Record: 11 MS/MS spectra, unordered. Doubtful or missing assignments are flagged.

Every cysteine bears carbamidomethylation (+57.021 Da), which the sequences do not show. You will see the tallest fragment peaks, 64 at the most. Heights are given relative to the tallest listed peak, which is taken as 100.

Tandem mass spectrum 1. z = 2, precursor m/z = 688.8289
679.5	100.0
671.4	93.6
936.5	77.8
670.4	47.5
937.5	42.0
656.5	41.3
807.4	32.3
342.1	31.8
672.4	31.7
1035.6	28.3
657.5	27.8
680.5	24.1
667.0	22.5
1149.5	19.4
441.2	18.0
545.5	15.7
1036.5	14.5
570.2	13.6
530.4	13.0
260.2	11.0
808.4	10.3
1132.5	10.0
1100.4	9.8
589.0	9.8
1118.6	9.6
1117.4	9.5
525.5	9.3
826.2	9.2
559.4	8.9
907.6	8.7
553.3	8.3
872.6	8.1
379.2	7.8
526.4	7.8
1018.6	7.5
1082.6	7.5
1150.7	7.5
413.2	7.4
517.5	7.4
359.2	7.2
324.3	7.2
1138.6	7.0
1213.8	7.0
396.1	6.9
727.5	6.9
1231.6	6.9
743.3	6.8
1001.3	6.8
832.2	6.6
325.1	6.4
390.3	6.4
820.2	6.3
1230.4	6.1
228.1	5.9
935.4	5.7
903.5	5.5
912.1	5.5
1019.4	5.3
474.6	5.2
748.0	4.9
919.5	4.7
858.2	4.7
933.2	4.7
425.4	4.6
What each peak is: 679.5 parent-H2O++; 936.5 y7; 937.5 y7 isotope; 807.4 y6; 342.1 b3; 1035.6 y8; 1149.5 y9; 441.2 b4; 545.5 y4; 1036.5 y8 isotope; 570.2 b5; 260.2 y2; 808.4 y6 isotope; 1132.5 y9-NH3; 1100.4 b9-NH3; 1117.4 b9; 553.3 b5-NH3; 1150.7 y9 isotope; 413.2 a4; 359.2 y3; 324.3 b3-H2O; 1001.3 b8-NH3; 832.2 b7; 1230.4 b10; 228.1 b2
Peptide call: [+26.0157]-SNNVEM[+15.9949]DWVLK (50%)

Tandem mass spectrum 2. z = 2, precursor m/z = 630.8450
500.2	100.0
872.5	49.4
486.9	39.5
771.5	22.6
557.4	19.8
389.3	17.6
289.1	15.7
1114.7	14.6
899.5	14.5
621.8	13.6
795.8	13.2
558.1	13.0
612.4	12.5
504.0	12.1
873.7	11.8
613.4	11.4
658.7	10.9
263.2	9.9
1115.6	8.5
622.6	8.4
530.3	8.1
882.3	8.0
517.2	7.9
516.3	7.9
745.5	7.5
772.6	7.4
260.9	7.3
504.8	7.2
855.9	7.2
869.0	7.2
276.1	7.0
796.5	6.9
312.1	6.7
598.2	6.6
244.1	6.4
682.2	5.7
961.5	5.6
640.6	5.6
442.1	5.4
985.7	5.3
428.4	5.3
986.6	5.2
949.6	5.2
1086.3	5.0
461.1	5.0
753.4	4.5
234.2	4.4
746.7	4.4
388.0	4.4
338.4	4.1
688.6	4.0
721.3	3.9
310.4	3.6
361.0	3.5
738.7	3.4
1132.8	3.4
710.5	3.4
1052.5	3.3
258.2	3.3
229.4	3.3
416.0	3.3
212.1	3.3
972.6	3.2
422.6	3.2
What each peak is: 872.5 b7; 486.9 y8++; 389.3 y3; 289.1 b2; 1114.7 b9; 621.8 parent-H2O++; 558.1 b9++; 612.4 b5-NH3; 1115.6 b9 isotope; 516.3 b4; 745.5 y6; 276.1 y2; 258.2 y2-H2O; 972.6 y8
Peptide call: [+26.0157]-FDVQLKDLEK (40%)

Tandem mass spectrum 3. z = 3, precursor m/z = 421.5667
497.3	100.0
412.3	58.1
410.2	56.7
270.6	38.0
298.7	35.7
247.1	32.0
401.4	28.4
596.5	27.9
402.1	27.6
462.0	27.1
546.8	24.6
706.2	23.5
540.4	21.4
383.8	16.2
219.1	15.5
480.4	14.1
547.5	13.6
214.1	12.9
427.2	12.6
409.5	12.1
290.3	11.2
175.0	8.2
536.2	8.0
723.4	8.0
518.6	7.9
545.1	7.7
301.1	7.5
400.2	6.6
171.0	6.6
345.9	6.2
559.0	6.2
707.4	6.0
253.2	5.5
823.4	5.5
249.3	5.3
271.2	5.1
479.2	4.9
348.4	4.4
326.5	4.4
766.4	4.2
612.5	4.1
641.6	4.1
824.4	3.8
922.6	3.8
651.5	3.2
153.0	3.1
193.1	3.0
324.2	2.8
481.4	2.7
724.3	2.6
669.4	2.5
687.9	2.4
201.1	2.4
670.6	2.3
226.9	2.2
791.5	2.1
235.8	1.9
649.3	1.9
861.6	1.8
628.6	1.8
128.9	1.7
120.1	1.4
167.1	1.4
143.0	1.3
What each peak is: 497.3 b5; 412.3 y7++; 270.6 y4++; 462.0 y8++; 546.8 y10++; 540.4 y4; 383.8 y6++; 480.4 b5-NH3; 214.1 y3++; 427.2 y3; 290.3 y2; 175.0 y1; 536.2 b10-H2O++ or b10-NH3++; 723.4 b7; 518.6 y9++; 823.4 y7; 249.3 b5++; 766.4 y6; 824.4 y7 isotope; 922.6 y8; 324.2 b3-NH3; 481.4 b5-NH3 isotope; 724.3 b7 isotope; 669.4 y5
Peptide call: [+42.0106]-KGLVGPELHDR (90%)
Modified residues: acetylation on the N-terminus | Mass error: +0.3 ppm | Cleavages seen: 10 of 10 | Protein: Plectin (PLEC, Q15149) | Organism: Homo sapiens

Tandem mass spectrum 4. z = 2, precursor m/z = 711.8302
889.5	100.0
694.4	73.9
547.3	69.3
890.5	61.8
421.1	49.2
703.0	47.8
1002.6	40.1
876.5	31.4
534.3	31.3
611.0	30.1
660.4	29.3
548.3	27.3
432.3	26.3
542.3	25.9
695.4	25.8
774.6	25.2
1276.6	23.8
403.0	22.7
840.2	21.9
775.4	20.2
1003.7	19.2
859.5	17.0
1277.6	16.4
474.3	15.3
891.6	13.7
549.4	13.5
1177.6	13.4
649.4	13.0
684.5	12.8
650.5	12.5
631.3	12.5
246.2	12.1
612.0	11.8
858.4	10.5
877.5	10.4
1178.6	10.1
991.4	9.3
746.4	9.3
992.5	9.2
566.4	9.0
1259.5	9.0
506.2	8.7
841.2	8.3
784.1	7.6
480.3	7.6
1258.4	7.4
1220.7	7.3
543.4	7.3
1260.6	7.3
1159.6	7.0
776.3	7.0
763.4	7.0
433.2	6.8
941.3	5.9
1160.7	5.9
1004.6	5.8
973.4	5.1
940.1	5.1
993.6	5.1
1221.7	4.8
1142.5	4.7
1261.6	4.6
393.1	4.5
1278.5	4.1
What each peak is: 889.5 y7; 547.3 y4; 890.5 y7 isotope; 421.1 b3; 703.0 parent-H2O++; 1002.6 y8; 876.5 b7; 534.3 b4; 611.0 y9++; 660.4 y5; 548.3 y4 isotope; 432.3 y3; 774.6 y6; 1276.6 b10; 1003.7 y8 isotope; 1277.6 b10 isotope; 1177.6 b9; 649.4 b5; 631.3 b5-H2O; 246.2 y2; 858.4 b7-H2O; 877.5 b7 isotope; 1178.6 b9 isotope; 991.4 b8; 746.4 b6-NH3; 1259.5 b10-NH3; 506.2 a4; 1220.7 y9; 1260.6 b10-NH3 isotope; 1159.6 b9-H2O; 763.4 b6; 433.2 y3 isotope; 1160.7 b9-H2O isotope; 973.4 b8-H2O; 1221.7 y9 isotope; 393.1 a3
Peptide call: DSW[+31.9898]LDNIDWVK (90%)
Modified residues: dioxidation on W3 | Mass error: -0.3 ppm | Cleavages seen: 9 of 10 | Protein: CD2 antigen cytoplasmic tail-binding protein 2 (CD2BP2, O95400) | Organism: Homo sapiens

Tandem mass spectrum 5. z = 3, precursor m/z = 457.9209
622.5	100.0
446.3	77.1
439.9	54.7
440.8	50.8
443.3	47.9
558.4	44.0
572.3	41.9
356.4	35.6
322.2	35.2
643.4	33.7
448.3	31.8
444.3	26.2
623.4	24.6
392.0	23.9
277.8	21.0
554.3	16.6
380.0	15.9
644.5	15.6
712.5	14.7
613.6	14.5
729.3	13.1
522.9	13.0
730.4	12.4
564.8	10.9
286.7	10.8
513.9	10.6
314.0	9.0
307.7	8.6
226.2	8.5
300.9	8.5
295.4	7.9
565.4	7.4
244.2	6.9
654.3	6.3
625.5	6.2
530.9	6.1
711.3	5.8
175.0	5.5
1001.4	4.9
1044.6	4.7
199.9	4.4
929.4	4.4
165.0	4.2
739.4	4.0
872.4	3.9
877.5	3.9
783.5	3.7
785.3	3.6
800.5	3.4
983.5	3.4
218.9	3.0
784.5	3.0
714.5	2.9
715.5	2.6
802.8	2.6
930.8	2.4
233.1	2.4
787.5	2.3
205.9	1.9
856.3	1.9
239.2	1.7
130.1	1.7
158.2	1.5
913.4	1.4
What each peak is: 622.5 y11++; 443.3 y4; 558.4 y10++; 572.3 y5; 356.4 b6-H2O++; 322.2 y6++; 643.4 y6; 392.0 b7-H2O++; 554.3 y5-H2O; 644.5 y6 isotope; 613.6 b11++ or y11-H2O++; 729.3 b6; 522.9 y9++; 564.8 b10++; 286.7 y5++; 513.9 y9-H2O++; 226.2 y2-H2O; 300.9 b5++; 244.2 y2; 711.3 b6-H2O; 1044.6 y9; 929.4 b8; 800.5 b7
Peptide call: KKAEE[+14.0157]EAEAKPK (35%); or KKAE[+14.0157]EEAEAKPK (35%); or KKAEEE[+14.0157]AEAKPK (20%)
Positional isomers that this scan does not fully resolve.
Protein: Probable ATP-dependent RNA helicase DDX23 (DDX23, Q9BUQ8) | Organism: Homo sapiens

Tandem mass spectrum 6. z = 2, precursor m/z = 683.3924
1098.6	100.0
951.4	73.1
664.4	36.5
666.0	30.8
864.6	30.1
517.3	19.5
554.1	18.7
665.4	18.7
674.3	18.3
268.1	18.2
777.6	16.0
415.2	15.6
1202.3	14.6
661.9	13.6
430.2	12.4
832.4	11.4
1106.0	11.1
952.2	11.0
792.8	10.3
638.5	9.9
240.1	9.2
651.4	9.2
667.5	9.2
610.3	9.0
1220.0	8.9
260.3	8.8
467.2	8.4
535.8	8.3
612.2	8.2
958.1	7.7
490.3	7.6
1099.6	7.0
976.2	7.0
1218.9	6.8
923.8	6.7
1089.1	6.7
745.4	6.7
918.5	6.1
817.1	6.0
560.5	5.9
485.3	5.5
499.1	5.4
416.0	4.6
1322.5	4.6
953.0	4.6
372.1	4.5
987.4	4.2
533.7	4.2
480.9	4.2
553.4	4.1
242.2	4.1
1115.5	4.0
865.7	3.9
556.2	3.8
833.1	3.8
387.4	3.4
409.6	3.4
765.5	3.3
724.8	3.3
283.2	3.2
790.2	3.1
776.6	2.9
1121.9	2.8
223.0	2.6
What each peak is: 1098.6 y10; 951.4 y9; 664.4 y6; 864.6 y8; 517.3 y5; 665.4 y6 isotope; 674.3 parent-H2O++; 268.1 b2; 777.6 y7; 415.2 b3; 430.2 y4; 832.4 b7-NH3; 952.2 y9 isotope; 240.1 a2; 260.3 y2; 1099.6 y10 isotope; 918.5 b8-H2O; 485.3 b4-NH3; 416.0 b3 isotope; 242.2 y2-H2O; 865.7 y8 isotope; 387.4 a3
Peptide call: [+26.0157]-QLFSSLFSGILK (80%)

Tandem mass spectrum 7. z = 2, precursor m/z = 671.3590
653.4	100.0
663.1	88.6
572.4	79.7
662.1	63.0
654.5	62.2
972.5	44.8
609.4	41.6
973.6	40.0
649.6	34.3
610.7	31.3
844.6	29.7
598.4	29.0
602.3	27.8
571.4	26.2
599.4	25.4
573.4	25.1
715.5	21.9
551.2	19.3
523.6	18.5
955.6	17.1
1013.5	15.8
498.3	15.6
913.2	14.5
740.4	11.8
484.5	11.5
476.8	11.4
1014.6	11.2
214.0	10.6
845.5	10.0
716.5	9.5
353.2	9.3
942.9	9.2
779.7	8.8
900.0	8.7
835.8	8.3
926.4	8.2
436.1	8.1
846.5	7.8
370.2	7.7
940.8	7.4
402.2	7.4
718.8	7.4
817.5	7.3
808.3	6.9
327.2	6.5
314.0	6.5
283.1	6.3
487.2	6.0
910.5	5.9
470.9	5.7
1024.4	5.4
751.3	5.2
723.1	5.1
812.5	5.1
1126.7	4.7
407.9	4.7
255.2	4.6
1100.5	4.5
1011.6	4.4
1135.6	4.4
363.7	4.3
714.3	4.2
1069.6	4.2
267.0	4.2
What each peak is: 662.1 parent-H2O++; 972.5 y8; 609.4 b5-H2O; 844.6 y7; 602.3 y5; 715.5 y6; 551.2 y9++; 955.6 y8-NH3; 498.3 b4; 740.4 b6; 214.0 a2; 845.5 y7 isotope; 716.5 y6 isotope; 353.2 b3-NH3; 370.2 b3; 402.2 y3; 1100.5 y9
Peptide call: [+26.0157]-NTKQEIAEINR (80%)

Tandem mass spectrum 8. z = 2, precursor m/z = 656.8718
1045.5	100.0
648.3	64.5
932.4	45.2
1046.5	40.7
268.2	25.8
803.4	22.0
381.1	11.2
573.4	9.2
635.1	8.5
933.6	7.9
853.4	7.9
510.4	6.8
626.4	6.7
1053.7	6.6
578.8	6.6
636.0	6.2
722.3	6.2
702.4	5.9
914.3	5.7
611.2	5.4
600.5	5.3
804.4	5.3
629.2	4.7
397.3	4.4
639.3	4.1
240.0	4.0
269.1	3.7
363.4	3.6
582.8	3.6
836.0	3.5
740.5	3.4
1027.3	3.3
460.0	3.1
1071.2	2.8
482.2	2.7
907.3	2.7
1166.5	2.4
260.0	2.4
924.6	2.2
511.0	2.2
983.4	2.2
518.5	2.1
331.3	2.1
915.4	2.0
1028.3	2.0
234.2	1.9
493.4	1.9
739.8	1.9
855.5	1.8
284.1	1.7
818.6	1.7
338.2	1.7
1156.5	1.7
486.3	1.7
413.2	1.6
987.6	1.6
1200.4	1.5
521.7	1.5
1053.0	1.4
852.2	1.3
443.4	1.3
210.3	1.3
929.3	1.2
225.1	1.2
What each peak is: 1045.5 y9; 648.3 parent-H2O++; 932.4 y8; 1046.5 y9 isotope; 268.2 b2; 803.4 y7; 381.1 b3; 573.4 y5; 933.6 y8 isotope; 853.4 b7; 510.4 b4; 1053.7 b9; 722.3 b6-H2O; 702.4 y6; 611.2 b5; 804.4 y7 isotope; 240.0 a2; 740.5 b6; 482.2 a4; 1166.5 b10; 260.0 y2; 331.3 y3
Peptide call: [+26.0157]-LQLETEIEALK (70%)

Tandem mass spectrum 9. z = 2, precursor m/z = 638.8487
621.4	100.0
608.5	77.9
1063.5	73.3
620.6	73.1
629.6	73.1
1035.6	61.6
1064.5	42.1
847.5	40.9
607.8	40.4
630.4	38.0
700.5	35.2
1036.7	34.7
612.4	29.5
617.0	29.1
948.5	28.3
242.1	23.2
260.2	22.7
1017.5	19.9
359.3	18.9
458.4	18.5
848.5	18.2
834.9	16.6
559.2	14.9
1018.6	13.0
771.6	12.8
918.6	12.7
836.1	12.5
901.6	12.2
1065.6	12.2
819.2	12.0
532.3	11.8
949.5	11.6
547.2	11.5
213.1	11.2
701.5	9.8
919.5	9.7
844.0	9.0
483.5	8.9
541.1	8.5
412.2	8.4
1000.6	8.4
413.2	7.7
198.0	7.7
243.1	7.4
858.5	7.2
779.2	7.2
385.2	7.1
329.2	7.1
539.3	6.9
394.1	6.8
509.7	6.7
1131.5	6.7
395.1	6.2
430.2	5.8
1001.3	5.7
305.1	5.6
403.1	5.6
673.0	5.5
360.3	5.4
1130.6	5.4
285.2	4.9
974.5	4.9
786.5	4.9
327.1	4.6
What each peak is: 629.6 parent-H2O++; 1035.6 y9; 847.5 y7; 700.5 y6; 1036.7 y9 isotope; 948.5 y8; 242.1 b2; 260.2 y2; 1017.5 b9; 359.3 y3; 458.4 y4; 848.5 y7 isotope; 559.2 b5-H2O; 918.6 b8; 949.5 y8 isotope; 701.5 y6 isotope; 412.2 b4-H2O; 1000.6 b9-NH3; 329.2 b3; 430.2 b4; 360.3 y3 isotope; 1130.6 b10
Peptide call: [+26.0157]-TNSTFNQVVLK (60%)

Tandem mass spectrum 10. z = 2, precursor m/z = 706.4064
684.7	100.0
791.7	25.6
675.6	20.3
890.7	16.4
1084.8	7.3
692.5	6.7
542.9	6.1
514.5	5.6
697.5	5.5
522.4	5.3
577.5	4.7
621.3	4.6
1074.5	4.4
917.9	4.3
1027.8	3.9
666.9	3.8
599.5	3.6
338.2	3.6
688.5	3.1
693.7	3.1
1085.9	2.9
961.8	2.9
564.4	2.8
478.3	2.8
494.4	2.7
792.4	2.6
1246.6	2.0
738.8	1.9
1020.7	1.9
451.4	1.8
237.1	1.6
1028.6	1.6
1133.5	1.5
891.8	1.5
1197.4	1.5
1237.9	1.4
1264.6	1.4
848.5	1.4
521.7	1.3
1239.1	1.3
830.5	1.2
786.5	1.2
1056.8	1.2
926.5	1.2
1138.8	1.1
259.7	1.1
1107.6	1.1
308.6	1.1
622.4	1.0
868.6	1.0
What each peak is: 791.7 y6; 675.6 y5-NH3; 890.7 y7; 1084.8 y9; 692.5 y5; 542.9 y9++; 514.5 y8++; 697.5 parent-H2O++; 522.4 b5; 621.3 b6; 1074.5 b10; 1027.8 y8; 599.5 y10++; 338.2 y2; 693.7 y5 isotope; 1085.9 y9 isotope; 961.8 b9; 564.4 y4; 494.4 a5; 1028.6 y8 isotope; 891.8 y7 isotope; 622.4 b6 isotope
Peptide call: [+26.0157]-TSIGHVVQLLYR (85%)
Modified residues: an acetaldehyde adduct on the N-terminus | Mass error: -0.1 ppm | Cleavages seen: 9 of 11

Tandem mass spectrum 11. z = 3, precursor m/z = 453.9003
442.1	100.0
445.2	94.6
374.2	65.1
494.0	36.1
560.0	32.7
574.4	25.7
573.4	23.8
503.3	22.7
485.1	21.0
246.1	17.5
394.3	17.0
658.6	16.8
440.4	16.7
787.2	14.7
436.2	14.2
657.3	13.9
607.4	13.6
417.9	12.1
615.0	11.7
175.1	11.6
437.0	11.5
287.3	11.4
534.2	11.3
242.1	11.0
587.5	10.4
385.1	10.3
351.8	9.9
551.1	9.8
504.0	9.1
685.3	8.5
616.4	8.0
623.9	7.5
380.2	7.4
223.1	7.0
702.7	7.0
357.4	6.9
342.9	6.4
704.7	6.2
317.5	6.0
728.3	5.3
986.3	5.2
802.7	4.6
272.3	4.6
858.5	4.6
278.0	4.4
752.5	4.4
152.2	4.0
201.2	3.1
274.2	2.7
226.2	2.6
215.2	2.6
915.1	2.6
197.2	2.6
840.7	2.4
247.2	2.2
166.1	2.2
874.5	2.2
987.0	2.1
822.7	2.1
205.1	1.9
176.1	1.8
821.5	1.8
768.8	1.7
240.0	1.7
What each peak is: 445.2 y4; 374.2 y3; 494.0 b9++; 560.0 y10++; 573.4 y5; 246.1 y2; 394.3 b7++; 787.2 b7; 615.0 y11-H2O++; 175.1 y1; 287.3 y5++; 242.1 b2; 351.8 y6++; 685.3 y6-NH3; 623.9 y11++; 223.1 y4++
Peptide call: LKQ[+0.9840]SAEEQAQAR (90%)
Modified residues: deamidation on Q3 | Mass error: +0.0 ppm | Cleavages seen: 8 of 11 | Protein: Plectin (PLEC, Q15149) | Organism: Homo sapiens

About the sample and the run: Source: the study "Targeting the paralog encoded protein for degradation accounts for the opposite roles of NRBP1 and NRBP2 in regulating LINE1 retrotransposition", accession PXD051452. The sample comes from Homo sapiens. The digest was prepared with trypsin. Low-resolution MS/MS; allow 0.5 m/z on fragment masses.